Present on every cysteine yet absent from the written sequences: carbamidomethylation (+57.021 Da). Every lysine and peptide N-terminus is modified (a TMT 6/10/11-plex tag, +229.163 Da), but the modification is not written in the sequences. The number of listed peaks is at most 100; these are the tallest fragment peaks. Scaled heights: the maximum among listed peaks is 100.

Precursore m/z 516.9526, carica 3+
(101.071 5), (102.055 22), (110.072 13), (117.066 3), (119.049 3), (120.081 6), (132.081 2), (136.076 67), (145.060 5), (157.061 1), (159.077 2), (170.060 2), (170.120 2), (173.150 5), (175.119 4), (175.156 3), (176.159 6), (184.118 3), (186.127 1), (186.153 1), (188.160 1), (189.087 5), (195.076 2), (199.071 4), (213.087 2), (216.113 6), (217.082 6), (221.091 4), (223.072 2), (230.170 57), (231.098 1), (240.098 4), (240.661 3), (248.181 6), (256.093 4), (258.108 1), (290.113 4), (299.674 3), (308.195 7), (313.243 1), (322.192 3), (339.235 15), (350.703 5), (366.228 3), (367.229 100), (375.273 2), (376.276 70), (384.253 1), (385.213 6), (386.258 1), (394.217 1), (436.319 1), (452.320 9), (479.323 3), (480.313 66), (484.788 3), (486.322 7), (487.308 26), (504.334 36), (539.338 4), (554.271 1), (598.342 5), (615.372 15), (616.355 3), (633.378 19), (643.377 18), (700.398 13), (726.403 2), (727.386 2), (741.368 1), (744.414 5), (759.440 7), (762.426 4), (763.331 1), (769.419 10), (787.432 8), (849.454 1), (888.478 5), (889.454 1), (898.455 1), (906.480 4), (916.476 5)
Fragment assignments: {"376.276": "y1", "504.334": "y2", "633.378": "y3", "762.426": "y4", "849.454": "y5", "906.480": "y6", "367.229": "b1", "184.118": "b1++", "480.313": "b2", "240.661": "b2++", "643.377": "b3", "322.192": "b3++", "700.398": "b4", "350.703": "b4++", "787.432": "b5", "394.217": "b5++", "916.476": "b6", "486.322": "y2-H2O", "487.308": "y2-NH3", "616.355": "y3-NH3", "744.414": "y4-H2O", "889.454": "y6-NH3", "769.419": "b5-H2O", "385.213": "b5-H2O++", "898.455": "b6-H2O", "339.235": "a1", "452.320": "a2", "759.440": "a5", "888.478": "a6", "117.066": "internal GS-CO", "145.060": "internal GS", "189.087": "internal SE-CO", "199.071": "internal SE-H2O", "217.082": "internal SE", "221.091": "internal YG", "240.098": "internal EQ-H2O", "258.108": "internal EQ", "101.071": "imm(Q)", "102.055": "imm(E)", "110.072": "imm(H)", "136.076": "imm(Y)", "230.170": "tag ion"}
Matches:
* HLYGSEEQK (very strong)
Mods: only the fixed ones | Mass error: +0.7 ppm | Bond coverage: 8 of 8 | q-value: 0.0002 | Protein match: Acyl-CoA dehydrogenase family member 11 (ACAD11, Q709F0) | Measured neutral mass: 1547.836 Da | Order not shown by the fragments: none

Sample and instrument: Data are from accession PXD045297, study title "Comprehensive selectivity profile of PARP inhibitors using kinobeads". The specimen is from Homo sapiens. Conditions of this sample: material: lysate mix of HEK293, K-562, HepG2 cells and placenta; method: kinobeads pull-down, TMT labelled. Protein cleavage by trypsin.